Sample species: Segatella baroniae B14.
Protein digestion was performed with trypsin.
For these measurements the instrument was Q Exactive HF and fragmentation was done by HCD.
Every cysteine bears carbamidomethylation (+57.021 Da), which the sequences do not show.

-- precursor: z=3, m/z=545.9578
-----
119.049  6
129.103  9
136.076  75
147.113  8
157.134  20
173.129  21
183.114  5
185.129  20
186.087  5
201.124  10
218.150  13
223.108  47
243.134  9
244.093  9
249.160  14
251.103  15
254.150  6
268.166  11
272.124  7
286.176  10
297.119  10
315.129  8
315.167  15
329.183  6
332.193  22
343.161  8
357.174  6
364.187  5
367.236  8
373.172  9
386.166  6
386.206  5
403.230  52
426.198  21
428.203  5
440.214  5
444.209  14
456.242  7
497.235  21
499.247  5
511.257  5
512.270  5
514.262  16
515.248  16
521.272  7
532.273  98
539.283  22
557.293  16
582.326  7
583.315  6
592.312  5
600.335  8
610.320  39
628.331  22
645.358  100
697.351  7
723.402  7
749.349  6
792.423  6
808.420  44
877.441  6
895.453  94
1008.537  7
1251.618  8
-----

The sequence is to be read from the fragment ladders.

A precursor at m/z 545.9578 with charge 3+ means a neutral mass of 1634.852 Da.

The y series is read from the C-terminus and starts from water plus a proton (19.018):
y1 147.113: +128.095 = K
y2 218.150: +71.037 = A
y3 332.193: +114.043 = N
y4 403.230: +71.037 = A
y5 532.273: +129.043 = E
y6 645.358: +113.085 = L/I
y7 808.420: +163.062 = Y
y8 895.453: +87.033 = S
y9 1008.537: +113.084 = L/I
y ion 1251.618: +243.081 = a gap that could be D + Q, or E + N, or G + W
Delta mass, final y ion to intact peptide (MH+): 384.24 = an unresolved gap

b series, read from the N-terminus, beginning at a proton (1.007):
b2 185.129: +184.122 = a gap that could be A + L/I
b3 286.176: +101.047 = T
b ion 557.293: +271.117 = a gap that could be D + R
b ion 628.331: +71.038 = A

Across the two ladders, b 286.176 to the complement of y 1251.618: 99.07 = V
Across the two ladders, b 557.293 to the complement of y 1251.618: 172.04 = a gap that could be D + G

These singly charged ions give only part of the sequence: (184.122 Da)TV(172.04 Da)ALSYLEANAK. Any L could be I.

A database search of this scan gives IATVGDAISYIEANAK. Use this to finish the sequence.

Gap 184.122 -> IA (184.121)
Gap 172.04 -> GD (172.048)
Peptide mass: 1634.852 Da (calculated).

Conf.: confident, 99%
Assigned peaks:
147.113: y1
218.150: y2
332.193: y3
403.230: y4
532.273: y5
645.358: y6
808.420: y7
895.453: y8
1008.537: y9
1251.618: y12
185.129: b2
286.176: b3
557.293: b6
628.331: b7
129.103: y1-H2O
201.124: y2-NH3
315.167: y3-NH3
386.206: y4-NH3
514.262: y5-H2O
515.248: y5-NH3
877.441: y8-H2O
268.166: b3-H2O
367.236: b4-H2O
539.283: b6-H2O
610.320: b7-H2O
723.402: b8-H2O
157.134: a2
600.335: a7
186.087: int(AN)
223.108: int(SY-CO)
243.134: int(IE)
244.093: int(GDA)
251.103: int(SY)
272.124: int(VGD)
297.119: int(EAN-H2O)
315.129: int(EAN)
329.183: int(ATVG)
343.161: int(VGDA)
357.174: int(GDAI)
364.187: int(ISY)
373.172: int(TVGD)
386.166: int(EANA)
136.076: imm. Y